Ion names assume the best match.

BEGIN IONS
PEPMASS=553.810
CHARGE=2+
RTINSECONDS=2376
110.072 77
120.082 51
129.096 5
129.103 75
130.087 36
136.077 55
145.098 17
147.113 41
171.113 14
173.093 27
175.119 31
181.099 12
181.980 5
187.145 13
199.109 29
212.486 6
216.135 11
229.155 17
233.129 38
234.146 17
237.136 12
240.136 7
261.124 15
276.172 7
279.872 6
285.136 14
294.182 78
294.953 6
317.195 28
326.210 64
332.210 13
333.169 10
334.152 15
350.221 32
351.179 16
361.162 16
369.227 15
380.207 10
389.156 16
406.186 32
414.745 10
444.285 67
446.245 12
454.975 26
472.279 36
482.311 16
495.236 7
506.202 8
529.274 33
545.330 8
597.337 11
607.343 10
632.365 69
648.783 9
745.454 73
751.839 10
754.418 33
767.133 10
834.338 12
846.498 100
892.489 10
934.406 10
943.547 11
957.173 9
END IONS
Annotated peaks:
- y1, 147.113
- y2, 234.146
- y4, 444.285
- y5, 545.330
- y6, 632.365
- y7, 745.454
- y8, 846.498
- y9, 943.547
- y9 2+, 472.279
- b2, 261.124
- y1-H2O, 129.103
- y1-NH3, 130.087
- y2-H2O, 216.135
- y8-H2O 2+, 414.745
- a2, 233.129
- Imm-Y, 136.077
Top hit: YPTLSTPLSK
Confidence in the match: 99%
Runners-up: nothing close
Theoretical neutral mass: 1105.6019 Da
Protein match: Cadherin-6 (CDH6, P55285)
Position in protein: 17-26
Neutral mass: 1105.605 Da

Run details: Sampled organism(s): Homo sapiens. Precursor fragmentation: HCD.